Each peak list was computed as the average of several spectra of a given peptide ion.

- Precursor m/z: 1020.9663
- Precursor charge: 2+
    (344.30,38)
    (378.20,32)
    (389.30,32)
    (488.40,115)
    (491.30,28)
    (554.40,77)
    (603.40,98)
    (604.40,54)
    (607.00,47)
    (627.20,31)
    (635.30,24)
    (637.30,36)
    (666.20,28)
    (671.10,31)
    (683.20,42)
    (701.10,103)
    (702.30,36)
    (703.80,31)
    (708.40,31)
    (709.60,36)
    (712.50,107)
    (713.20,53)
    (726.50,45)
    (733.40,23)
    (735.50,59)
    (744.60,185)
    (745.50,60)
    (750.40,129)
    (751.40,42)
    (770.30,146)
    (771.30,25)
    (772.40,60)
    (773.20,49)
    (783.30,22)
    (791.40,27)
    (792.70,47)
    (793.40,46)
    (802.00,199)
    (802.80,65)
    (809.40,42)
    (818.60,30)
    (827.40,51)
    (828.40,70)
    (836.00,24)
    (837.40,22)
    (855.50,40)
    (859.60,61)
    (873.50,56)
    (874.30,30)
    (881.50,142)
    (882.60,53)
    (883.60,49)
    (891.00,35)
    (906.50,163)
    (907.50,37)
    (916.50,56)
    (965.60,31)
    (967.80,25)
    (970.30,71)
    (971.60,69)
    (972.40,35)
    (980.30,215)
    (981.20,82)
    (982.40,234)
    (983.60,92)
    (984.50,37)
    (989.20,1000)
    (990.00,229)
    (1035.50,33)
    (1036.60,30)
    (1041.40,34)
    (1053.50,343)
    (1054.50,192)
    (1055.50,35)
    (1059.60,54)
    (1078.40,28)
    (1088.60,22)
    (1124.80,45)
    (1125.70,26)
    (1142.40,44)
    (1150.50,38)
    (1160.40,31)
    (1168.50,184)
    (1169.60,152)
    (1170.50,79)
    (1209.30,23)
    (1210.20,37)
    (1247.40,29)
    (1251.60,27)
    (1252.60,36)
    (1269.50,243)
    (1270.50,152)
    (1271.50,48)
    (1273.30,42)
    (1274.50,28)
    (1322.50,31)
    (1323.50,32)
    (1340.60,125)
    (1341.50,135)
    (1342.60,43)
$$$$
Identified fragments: y3 +NKK 389.30; y4 +V 488.40; y5 +D 603.40; y6 +F 750.40; y7 +M 881.50; y8 +T 982.40; y9 +A 1053.50; y10 +D 1168.50; y11 +T 1269.50; y12 +A 1340.60; y13^2 +M[+15.9949] 744.60; y14^2 +D 802.00; b6 701.10; b7 +A 772.40; b11 1160.40; y9-18 1035.50; y10-18 1150.50; y11-18 1251.60; y12-18 1322.50; b6-18 683.20; b9-18 970.30; b10-18 1041.40; b11-18 1142.40; y6 13C 751.40; y7 13C 882.60; y8 13C 983.60; y9 13C 1054.50; y10 13C 1169.60; y11 13C 1270.50
Leading candidate: Q[-17.0265]VIDDM[+15.9949]ATDATMFDVNKK
How sure: 99%
Modifications: cyclisation to pyroglutamate on Q1 and oxidation on M6; Chemical formula: C86H137N21O32S2; Calculated monoisotopic mass: 2039.9180 Da; Cleavages seen: 12 of 17; Protein: Uncharacterized lipoprotein YdcL (ydcL, P64451); Position in protein: 205-222; Species: Escherichia coli

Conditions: Organism: Escherichia coli. How were the ions fragmented? By CID. MS2 resolution: low (0.5 m/z tolerance).